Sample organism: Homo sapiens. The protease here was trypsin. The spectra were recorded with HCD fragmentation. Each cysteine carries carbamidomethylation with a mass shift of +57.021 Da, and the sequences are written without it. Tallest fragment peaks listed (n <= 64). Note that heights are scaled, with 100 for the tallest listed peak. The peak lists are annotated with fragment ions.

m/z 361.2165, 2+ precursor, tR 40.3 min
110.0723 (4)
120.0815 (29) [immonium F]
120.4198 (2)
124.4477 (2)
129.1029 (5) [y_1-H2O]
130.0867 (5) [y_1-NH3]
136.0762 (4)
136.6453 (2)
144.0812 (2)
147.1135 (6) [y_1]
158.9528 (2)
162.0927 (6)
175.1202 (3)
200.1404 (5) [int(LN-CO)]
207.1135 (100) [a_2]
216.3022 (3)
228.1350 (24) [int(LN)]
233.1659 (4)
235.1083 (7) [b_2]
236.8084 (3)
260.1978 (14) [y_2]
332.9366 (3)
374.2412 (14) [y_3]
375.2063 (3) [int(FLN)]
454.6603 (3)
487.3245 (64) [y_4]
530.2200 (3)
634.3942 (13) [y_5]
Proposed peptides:
- SFLNIK (low)
- SFINIK (low)